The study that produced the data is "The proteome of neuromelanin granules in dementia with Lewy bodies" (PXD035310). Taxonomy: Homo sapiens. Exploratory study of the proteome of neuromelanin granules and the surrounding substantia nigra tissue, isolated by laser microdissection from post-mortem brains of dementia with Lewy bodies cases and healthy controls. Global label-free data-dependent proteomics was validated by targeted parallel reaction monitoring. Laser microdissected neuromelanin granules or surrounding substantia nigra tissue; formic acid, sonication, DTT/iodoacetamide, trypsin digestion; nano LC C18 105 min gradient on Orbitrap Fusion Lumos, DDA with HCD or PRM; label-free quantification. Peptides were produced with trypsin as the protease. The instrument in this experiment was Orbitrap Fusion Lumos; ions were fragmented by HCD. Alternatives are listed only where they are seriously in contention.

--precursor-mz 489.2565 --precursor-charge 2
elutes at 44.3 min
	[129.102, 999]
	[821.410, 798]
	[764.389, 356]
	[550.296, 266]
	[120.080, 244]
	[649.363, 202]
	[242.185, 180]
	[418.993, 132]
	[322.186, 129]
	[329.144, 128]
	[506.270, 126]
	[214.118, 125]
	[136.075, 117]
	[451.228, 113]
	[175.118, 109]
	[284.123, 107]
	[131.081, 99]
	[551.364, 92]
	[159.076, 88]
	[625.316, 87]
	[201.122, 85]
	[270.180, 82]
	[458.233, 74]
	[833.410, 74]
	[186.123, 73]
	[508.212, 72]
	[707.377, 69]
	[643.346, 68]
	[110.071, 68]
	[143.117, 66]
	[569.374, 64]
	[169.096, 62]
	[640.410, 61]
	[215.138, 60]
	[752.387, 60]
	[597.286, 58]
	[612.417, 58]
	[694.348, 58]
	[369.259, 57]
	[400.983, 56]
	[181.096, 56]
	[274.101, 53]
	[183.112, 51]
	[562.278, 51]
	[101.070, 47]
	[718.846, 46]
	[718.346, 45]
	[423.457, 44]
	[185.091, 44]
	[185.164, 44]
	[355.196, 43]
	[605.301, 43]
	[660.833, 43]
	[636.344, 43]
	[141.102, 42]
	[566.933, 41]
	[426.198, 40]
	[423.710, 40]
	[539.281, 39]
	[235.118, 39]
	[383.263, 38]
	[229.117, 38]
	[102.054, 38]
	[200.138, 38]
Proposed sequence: [Carbamidomethyl]-VGDVVEFR
Chance of being right: 80%
Next best: none found
Labelled peaks:
	[129.102, 999] a(1)
	[821.410, 798] y(7)
	[764.389, 356] y(6)
	[550.296, 266] y(4)
	[120.080, 244] Imm-F
	[649.363, 202] y(5)
	[242.185, 180] unknown
	[418.993, 132] unknown
	[322.186, 129] y(2)
	[329.144, 128] b(3)
	[506.270, 126] unknown
	[214.118, 125] b(2)
	[136.075, 117] unknown
	[451.228, 113] y(3)
	[175.118, 109] y(1)
	[284.123, 107] unknown
	[131.081, 99] unknown
	[551.364, 92] unknown
	[159.076, 88] unknown
	[625.316, 87] unknown
	[201.122, 85] internal-VE-CO
	[270.180, 82] unknown
	[458.233, 74] unknown
	[833.410, 74] unknown
	[186.123, 73] a(2)
	[508.212, 72] unknown
	[707.377, 69] unknown
	[643.346, 68] unknown
	[110.071, 68] unknown
	[143.117, 66] unknown
	[569.374, 64] unknown
	[169.096, 62] unknown
	[640.410, 61] unknown
	[215.138, 60] unknown
	[752.387, 60] unknown
	[597.286, 58] unknown
	[612.417, 58] unknown
	[694.348, 58] unknown
	[369.259, 57] unknown
	[400.983, 56] unknown
	[181.096, 56] unknown
	[274.101, 53] unknown
	[183.112, 51] unknown
	[562.278, 51] unknown
	[101.070, 47] unknown
	[718.846, 46] unknown
	[718.346, 45] unknown
	[423.457, 44] unknown
	[185.091, 44] unknown
	[185.164, 44] unknown
	[355.196, 43] unknown
	[605.301, 43] unknown
	[660.833, 43] unknown
	[636.344, 43] unknown
	[141.102, 42] unknown
	[566.933, 41] unknown
	[426.198, 40] unknown
	[423.710, 40] unknown
	[539.281, 39] unknown
	[235.118, 39] unknown
	[383.263, 38] unknown
	[229.117, 38] internal-VE
	[102.054, 38] Imm-E
	[200.138, 38] unknown